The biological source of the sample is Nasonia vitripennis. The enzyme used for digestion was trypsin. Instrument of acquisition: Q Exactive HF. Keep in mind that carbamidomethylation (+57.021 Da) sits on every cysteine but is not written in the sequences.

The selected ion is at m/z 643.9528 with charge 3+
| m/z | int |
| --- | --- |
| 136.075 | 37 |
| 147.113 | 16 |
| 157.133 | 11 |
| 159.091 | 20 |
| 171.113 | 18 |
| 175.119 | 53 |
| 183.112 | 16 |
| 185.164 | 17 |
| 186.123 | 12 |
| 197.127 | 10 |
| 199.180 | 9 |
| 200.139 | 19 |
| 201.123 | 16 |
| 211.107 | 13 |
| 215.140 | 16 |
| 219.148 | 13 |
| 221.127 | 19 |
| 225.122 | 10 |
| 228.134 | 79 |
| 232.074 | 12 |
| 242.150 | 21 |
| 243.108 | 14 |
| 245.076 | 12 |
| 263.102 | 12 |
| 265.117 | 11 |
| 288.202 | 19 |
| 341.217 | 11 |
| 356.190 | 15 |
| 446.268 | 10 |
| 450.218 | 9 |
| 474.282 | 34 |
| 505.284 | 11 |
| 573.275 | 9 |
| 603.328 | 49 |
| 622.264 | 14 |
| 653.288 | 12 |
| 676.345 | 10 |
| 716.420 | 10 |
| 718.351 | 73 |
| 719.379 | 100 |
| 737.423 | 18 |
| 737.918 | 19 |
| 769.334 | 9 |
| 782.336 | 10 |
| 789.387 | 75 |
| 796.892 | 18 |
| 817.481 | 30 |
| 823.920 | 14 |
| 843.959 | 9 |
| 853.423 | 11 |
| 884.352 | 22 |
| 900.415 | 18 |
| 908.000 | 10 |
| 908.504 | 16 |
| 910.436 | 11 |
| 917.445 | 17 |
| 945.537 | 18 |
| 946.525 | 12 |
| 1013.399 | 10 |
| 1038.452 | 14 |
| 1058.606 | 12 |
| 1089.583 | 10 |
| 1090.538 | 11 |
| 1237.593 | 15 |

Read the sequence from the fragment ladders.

With a charge of 3+, the precursor at m/z 643.9528 amounts to 1928.837 Da as a neutral molecule.

Series: y; read from: C-terminus; start: water plus a proton (19.018):
y1 175.119: +156.101 = R
y2 288.202: +113.083 = L/I
y3 474.282: +186.080 = W
y4 603.328: +129.046 = E
y5 718.351: +115.023 = D
y6 789.387: +71.036 = A
y7 917.445: +128.058 = Q
Beyond the last y ion, up to the whole peptide (MH+): 1012.40 = an unresolved gap

b series, N-terminal residue first, counted from a proton (1.007):
b2 232.074: +231.067 = a mass that would fit A + C(+57.02)
b ion 622.264: +390.190 = an unresolved gap
b ion 769.334: +147.070 = F
b ion 884.352: +115.018 = D
b ion 1013.399: +129.047 = E

Together the steps give [231.067][390.190]FDEQADEWLR, with each open stretch written as its mass. Leu and Ile weigh the same, so both are written L.

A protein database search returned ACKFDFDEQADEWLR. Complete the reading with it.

231.067 = AC[Carbamidomethyl] (calculated 231.068)
390.190 = KFD (calculated 390.190)
Whole peptide: calculated 1928.836 Da, measured 1928.837.

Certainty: near certain, 99%
Fragment annotation:
159.091  immonium W
175.119  y1
232.074  b2
288.202  y2
450.218  y7-18^2+
474.282  y3
603.328  y4
622.264  b5
718.351  y5
769.334  b6
789.387  y6
884.352  b7
900.415  y7-17
917.445  y7
1013.399  b8